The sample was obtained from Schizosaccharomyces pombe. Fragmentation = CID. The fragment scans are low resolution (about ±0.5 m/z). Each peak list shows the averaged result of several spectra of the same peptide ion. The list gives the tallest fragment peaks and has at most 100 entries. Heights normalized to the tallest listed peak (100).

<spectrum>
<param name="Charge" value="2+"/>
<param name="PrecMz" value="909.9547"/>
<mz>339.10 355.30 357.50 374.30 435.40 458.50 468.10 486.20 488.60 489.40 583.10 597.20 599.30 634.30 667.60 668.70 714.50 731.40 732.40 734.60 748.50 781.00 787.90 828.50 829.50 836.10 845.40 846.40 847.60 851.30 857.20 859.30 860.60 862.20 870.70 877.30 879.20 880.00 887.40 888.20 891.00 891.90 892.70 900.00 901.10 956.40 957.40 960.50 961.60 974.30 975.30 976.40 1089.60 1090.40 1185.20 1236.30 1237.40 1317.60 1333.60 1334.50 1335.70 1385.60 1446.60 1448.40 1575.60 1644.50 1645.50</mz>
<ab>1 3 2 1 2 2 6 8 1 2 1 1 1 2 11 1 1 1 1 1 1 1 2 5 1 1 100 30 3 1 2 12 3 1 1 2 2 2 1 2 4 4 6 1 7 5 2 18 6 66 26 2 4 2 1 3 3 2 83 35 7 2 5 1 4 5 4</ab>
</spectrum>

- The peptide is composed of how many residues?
  Length: 15 residues.

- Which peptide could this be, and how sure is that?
  1. KDELPFEDPNAQFIR | 0.99

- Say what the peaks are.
  435.40 → y3+
468.10 → b4-H2O+
486.20 → b4+
634.30 → y5+
667.60 → y11++
828.50 → y7-NH3+
829.50 → y7-NH3+ iso1
845.40 → y7+
846.40 → y7+ iso1
859.30 → b7+
901.10 → p-H2O++
956.40 → b8-H2O+
960.50 → y8+
961.60 → y8+ iso1
974.30 → b8+
975.30 → b8+ iso1
1089.60 → y9+
1090.40 → y9+ iso1
1333.60 → y11+
1334.50 → y11+ iso1
1446.60 → y12+
1575.60 → y13+

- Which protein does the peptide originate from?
  FACT complex subunit spt16 (spt16, O94267), residues 593 to 607.

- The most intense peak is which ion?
  The signal at m/z 845.40 is annotated y7+: the last 7 residues (PNAQFIR), charge 1+.

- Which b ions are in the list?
  b4, b7 and b8.

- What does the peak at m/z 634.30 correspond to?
  m/z 634.30: y5+, the last 5 residues (AQFIR), charge 1+.